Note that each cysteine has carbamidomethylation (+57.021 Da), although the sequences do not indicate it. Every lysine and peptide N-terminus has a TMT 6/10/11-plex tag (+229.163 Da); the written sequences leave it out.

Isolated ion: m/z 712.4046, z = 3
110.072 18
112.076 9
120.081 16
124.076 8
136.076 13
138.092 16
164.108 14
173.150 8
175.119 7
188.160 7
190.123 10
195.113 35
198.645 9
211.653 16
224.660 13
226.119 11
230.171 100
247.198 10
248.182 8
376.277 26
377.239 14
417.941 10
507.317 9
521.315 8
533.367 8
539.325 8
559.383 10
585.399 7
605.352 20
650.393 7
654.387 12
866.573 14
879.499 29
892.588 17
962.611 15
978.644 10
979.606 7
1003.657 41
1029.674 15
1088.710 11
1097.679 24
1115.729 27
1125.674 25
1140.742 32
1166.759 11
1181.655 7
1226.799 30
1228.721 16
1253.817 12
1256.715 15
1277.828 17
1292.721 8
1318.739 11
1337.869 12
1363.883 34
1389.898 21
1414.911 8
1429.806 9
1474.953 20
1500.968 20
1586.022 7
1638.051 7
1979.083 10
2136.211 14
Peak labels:
376.28	y1 +K
507.32	y2 +M
654.39	y3 +F
879.50	y5 +PQ
377.24	b1 +F
605.35	b3 +LD
962.61	b4 +K
1125.67	b5 +Y
1256.72	b6 +M
1097.68	a5
1228.72	a6
120.08	imm(F)
136.08	imm(Y)
230.17	intact tag
Leading candidate: FLDKYMPQFMK
Estimated probability: 99%
Modifications: only the fixed ones | Elemental formula: C93[13C]12H162N17[15N]3O22S2 | Precursor mass error: -0.4 ppm | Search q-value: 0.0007

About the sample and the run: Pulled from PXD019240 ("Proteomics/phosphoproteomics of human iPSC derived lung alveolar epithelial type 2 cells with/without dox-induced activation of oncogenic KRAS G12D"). The sample was obtained from Homo sapiens. Cleavage enzyme: trypsin. Data acquired on Q Exactive HF-X. These are deconvoluted peaks, so an ion of higher charge, the precursor included, can appear at its 1+ m/z.